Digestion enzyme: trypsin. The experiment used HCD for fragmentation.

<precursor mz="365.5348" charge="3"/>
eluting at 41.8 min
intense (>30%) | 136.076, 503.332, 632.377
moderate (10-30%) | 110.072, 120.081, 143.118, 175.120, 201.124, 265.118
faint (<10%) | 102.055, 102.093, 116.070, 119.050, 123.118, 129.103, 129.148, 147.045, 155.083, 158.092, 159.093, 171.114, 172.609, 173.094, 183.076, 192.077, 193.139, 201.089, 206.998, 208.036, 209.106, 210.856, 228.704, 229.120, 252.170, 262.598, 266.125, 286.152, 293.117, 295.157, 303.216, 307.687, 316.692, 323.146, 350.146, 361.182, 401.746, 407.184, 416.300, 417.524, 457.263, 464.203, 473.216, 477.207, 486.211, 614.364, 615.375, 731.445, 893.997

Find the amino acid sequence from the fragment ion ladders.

The precursor appears at m/z 365.5348 with charge 3+; its neutral mass is 1093.583 Da.

The y ladder begins at 19.018 (water plus a proton) and is read from the C-terminus:
y1 175.120: +156.102 = R
y2 303.216: +128.096 = K
y3 416.300: +113.084 = L/I
y4 503.332: +87.032 = S
y5 632.377: +129.045 = E
y6 731.445: +99.068 = V
How far from the last y ion to MH+? 363.14 = a gap (residues unknown)

These singly charged ions give only part of the sequence: [363.14 Da]VESLKR. L stands for leucine or isoleucine, which have the same mass.

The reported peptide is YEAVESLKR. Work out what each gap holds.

- YEA: calculated 363.143, observed 363.14
Its calculated mass is 1093.577 Da, and the precursor gives 1093.583.

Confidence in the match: secure, 99%
Explained peaks: immonium E at 102.06 | immonium Y at 136.08 | internal AV-CO at 143.12 | y1-NH3 at 158.09 | internal AV at 171.11 | internal EA-CO at 173.09 | y1 at 175.12 | internal EA-H2O at 183.08 | internal EA at 201.09 | internal SL at 201.12 | internal VE at 229.12 | y4²⁺ at 252.17 | a2 at 265.12 | b2 at 293.12 | y2 at 303.22 | y5-H2O²⁺ at 307.69 | y5²⁺ at 316.69 | y7²⁺ at 401.75 | y3 at 416.30 | y8-H2O²⁺ at 457.26 | y4 at 503.33 | y5-H2O at 614.36 | y5 at 632.38 | y6 at 731.45